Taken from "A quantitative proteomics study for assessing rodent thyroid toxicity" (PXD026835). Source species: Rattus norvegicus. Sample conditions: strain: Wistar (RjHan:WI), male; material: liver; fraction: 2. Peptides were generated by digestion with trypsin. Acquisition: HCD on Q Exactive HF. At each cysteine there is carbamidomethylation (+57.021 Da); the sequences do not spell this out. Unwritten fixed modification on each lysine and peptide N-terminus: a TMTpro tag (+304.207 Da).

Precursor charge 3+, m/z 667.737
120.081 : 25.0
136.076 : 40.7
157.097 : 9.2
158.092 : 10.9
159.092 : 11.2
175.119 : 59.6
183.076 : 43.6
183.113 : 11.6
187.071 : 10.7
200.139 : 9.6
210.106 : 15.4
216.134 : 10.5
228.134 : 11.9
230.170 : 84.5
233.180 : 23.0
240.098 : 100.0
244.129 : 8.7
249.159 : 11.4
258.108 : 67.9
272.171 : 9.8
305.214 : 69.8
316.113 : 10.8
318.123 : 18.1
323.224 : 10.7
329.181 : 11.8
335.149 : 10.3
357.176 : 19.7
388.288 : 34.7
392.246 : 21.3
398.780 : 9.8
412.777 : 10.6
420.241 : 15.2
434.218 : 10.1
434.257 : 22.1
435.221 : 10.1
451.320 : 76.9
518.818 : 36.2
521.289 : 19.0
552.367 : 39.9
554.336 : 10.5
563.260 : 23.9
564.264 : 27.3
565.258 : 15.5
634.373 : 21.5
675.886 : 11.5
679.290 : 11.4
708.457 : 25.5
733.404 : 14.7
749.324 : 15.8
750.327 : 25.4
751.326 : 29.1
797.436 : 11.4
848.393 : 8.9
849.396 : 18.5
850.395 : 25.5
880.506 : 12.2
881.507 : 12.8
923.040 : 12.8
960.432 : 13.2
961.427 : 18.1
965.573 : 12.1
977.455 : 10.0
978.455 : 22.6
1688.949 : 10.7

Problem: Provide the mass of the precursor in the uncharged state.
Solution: It comes to 2000.189 Da, via (m/z − 1.00728) × 3.

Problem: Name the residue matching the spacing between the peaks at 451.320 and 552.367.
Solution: Here the gap is 101.047, a match for threonine (T) with its residue mass of 101.048.

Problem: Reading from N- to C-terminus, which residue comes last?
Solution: Lysine (K).

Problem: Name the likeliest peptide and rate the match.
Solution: SKPDAWGVTK [99%]

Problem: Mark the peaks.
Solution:
451.320  y1
305.214  tag ion
552.367  y2
518.818  b4 2+
708.457  y4
392.246  b1
965.573  y6
675.886  b7 2+
159.092  immonium W
412.777  b2 2+
554.336  b5 2+

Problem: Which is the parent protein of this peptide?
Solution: Betaine--homocysteine S-methyltransferase 1 (Bhmt, O09171), residues 368 to 377 (other genes whose proteins hold it: 1).

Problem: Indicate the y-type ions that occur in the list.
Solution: y1, y2, y4 and y6.